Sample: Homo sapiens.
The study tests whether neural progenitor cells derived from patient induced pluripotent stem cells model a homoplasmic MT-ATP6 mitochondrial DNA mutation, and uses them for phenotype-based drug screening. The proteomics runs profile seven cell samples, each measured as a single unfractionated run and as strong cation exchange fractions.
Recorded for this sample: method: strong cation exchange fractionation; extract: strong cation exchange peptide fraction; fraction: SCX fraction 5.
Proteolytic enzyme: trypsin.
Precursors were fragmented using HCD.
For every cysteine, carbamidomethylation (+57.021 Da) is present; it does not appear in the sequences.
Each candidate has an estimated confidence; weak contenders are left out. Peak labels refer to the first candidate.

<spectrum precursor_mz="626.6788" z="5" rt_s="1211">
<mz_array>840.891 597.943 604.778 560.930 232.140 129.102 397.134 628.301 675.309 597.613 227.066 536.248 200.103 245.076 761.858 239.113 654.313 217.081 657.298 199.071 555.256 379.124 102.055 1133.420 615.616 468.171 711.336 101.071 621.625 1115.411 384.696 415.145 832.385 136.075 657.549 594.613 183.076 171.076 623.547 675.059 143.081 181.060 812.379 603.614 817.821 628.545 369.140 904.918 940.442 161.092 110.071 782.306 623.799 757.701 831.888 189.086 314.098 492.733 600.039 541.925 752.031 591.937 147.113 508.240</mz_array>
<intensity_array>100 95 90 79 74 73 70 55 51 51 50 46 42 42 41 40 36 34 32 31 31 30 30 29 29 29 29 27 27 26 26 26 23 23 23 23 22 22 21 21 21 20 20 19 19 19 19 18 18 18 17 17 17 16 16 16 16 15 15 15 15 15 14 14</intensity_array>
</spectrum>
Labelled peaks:
101.071	imm. Q
102.055	a1
110.071	imm. H
161.092	internal-ST-CO
171.076	internal-ST-H2O
189.086	internal-ST
200.103	internal-AQ
217.081	a2
227.066	b2-H2O
232.140	y2
245.076	b2
314.098	b3-H2O
384.696	y7^2
415.145	b4-H2O
492.733	y9^2
508.240	y14^3
536.248	y10^2
541.925	y15^3
560.930	y16^3
603.614	y17^3
604.778	y11^2
654.313	y12^2
711.336	y13^2
761.858	y14^2
812.379	y15^2
831.888	y16-H2O^2
832.385	y16-NH3^2
840.891	y16^2
904.918	y17^2
940.442	y18^2
1133.420	b11-H2O
Top candidate: EDSTADDSKDSVAQGTTNVHSSEHAGRN[Deamidated]GR (very likely)
PTMs: deamidation on N28 | Calculated mass: 3128.3627 Da | Neutral mass: 3128.358 Da | Order not shown by the fragments: E1-D2, S3-V12, S22-E23, H24-N28, G29-R30